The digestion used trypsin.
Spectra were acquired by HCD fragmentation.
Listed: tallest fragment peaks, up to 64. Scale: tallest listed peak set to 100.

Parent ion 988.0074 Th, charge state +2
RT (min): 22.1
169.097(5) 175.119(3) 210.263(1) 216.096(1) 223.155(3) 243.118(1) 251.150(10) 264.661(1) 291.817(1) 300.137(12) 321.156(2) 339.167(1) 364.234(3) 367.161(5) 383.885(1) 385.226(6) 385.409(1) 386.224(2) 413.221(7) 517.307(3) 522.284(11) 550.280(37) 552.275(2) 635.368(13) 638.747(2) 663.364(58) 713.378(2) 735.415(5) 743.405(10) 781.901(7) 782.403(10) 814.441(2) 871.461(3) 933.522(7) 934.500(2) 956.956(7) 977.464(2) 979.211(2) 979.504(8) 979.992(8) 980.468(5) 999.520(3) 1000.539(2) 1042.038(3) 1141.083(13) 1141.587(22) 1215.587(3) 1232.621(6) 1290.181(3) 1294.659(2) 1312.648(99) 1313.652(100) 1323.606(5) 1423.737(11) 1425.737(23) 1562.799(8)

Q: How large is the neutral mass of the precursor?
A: A neutral mass of 1974.000 Da follows from (m/z − 1.00728) × 2.

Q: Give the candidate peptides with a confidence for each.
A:
1) PAMLHLPSEQGAPETLQR	99%

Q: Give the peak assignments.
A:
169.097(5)[b2] 175.119(3)[y1] 210.263(1)[none] 216.096(1)[none] 223.155(3)[LH-28 internal] 243.118(1)[none] 251.150(10)[LH internal] 264.661(1)[none] 291.817(1)[none] 300.137(12)[b3] 321.156(2)[none] 339.167(1)[none] 364.234(3)[LHL internal] 367.161(5)[none] 383.885(1)[none] 385.226(6)[a4] 385.409(1)[none] 386.224(2)[none] 413.221(7)[b4] 517.307(3)[y4] 522.284(11)[a5] 550.280(37)[b5] 552.275(2)[none] 635.368(13)[a6] 638.747(2)[none] 663.364(58)[b6] 713.378(2)[none] 735.415(5)[none] 743.405(10)[y6] 781.901(7)[y14(2+)] 782.403(10)[y14(2+) iso1] 814.441(2)[y7] 871.461(3)[y8] 933.522(7)[none] 934.500(2)[none] 956.956(7)[none] 977.464(2)[none] 979.211(2)[none] 979.504(8)[none] 979.992(8)[none] 980.468(5)[none] 999.520(3)[y9] 1000.539(2)[none] 1042.038(3)[none] 1141.083(13)[none] 1141.587(22)[none] 1215.587(3)[y11] 1232.621(6)[none] 1290.181(3)[none] 1294.659(2)[none] 1312.648(99)[y12] 1313.652(100)[y12 iso1] 1323.606(5)[none] 1423.737(11)[none] 1425.737(23)[y13] 1562.799(8)[y14]

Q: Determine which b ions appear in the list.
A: b2, b3, b4, b5 and b6.